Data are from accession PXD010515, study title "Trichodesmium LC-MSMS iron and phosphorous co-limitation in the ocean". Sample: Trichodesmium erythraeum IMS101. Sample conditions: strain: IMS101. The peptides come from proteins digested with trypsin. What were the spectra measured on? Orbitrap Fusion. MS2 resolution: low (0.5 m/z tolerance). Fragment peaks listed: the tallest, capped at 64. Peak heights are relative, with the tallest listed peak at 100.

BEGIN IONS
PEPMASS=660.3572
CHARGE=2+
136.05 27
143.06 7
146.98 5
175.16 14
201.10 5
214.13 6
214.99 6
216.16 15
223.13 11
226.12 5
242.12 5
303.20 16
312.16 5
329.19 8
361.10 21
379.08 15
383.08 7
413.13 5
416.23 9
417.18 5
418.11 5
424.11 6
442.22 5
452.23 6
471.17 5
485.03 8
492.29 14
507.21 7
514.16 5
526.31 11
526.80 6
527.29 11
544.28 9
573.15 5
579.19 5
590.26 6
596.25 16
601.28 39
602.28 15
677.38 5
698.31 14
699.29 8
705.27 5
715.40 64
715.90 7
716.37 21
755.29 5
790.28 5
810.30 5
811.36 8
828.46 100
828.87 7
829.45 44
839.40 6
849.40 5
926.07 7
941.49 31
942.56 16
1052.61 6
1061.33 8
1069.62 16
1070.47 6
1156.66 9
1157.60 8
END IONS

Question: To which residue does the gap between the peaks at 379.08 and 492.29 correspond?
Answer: Spacing 113.21 -> leucine or isoleucine (L/I), residue mass 113.08.

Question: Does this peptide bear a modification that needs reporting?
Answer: Modifications to report: none.

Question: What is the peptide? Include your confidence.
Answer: YSQILNGQIQR
Assignment confidence: confident, 99%
Not ruled out: none found

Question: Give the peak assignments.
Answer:
175.16: y1
223.13: a2
303.20: y2
361.10: b3-H2O
379.08: b3
416.23: y3
492.29: b4
526.31: y4-H2O
544.28: y4
601.28: y5
602.28: y5 M+1
698.31: y6-NH3
699.29: y6-NH3 M+1
715.40: y6
811.36: y7-NH3
828.46: y7
941.49: y8
942.56: y8 M+1
1052.61: y9-NH3
1069.62: y9
1070.47: y9 M+1
1156.66: y10
1157.60: y10 M+1